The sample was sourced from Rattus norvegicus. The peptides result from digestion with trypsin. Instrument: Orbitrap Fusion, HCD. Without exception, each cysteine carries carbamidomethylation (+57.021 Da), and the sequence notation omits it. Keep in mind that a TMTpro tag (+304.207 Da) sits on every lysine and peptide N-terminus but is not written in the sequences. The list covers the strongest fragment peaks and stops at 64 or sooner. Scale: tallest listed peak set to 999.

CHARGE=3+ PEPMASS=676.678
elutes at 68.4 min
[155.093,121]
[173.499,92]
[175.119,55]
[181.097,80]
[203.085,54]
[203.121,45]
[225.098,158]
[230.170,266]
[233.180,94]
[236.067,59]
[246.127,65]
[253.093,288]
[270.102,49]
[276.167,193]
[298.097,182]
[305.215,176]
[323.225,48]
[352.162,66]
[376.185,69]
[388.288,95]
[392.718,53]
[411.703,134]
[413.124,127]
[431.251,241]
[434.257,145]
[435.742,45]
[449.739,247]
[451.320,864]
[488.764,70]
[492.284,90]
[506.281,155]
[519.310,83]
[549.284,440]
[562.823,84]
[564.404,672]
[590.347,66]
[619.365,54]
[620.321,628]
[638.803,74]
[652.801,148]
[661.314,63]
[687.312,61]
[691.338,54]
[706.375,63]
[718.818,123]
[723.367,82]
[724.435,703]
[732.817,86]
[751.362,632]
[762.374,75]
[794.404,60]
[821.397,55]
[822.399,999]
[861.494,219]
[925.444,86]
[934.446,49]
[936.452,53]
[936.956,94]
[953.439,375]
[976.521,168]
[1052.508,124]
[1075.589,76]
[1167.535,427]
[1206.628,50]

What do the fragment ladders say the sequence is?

Precursor m/z = 676.678, charge = 3+, neutral mass = 2027.012 Da.

We read the y series from the C-terminus, starting from water plus a proton (19.018):
y1 451.320: +432.302 = K(+304.21)
y2 564.404: +113.084 = L/I
y3 724.435: +160.031 = C(+57.02)
y4 861.494: +137.059 = H
y5 976.521: +115.027 = D
y6 1075.589: +99.068 = V
y7 1206.628: +131.039 = M
The whole peptide (MH+) lies 821.39 above the last y ion, matching an unassigned stretch

b ions in order from the N-terminus, measured from a proton (1.007):
b1 434.257: +433.250 = E with the terminal +304.21
b2 549.284: +115.027 = D
b3 620.321: +71.037 = A
b4 751.362: +131.041 = M
b5 822.399: +71.037 = A
b6 953.439: +131.040 = M
b7 1052.508: +99.069 = V
b8 1167.535: +115.027 = D

Calculated mass 2027.014 Da; matched peptide EDAMAMVDHCLK. The steps do not tell L from I, so the letters chosen there are not shown by the ladders.

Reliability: near certain, 99%
What each peak is: [(822.399, "b5"), (451.320, "y1"), (724.435, "y3"), (564.404, "y2"), (751.362, "b4"), (620.321, "b3"), (549.284, "b2"), (1167.535, "b8"), (953.439, "b6"), (253.093, "internal-DH"), (431.251, "y4++"), (861.494, "y4"), (298.097, "internal-HC"), (305.215, "whole tag"), (976.521, "y5"), (225.098, "internal-DH-CO"), (652.801, "b9++"), (434.257, "b1"), (413.124, "internal-DHC"), (1052.508, "b7"), (732.817, "b10++"), (925.444, "a6"), (723.367, "a4"), (1075.589, "y6"), (488.764, "y5++"), (352.162, "internal-VDH"), (794.404, "a5"), (203.085, "internal-AM"), (1206.628, "y7"), (270.102, "internal-HC-CO")]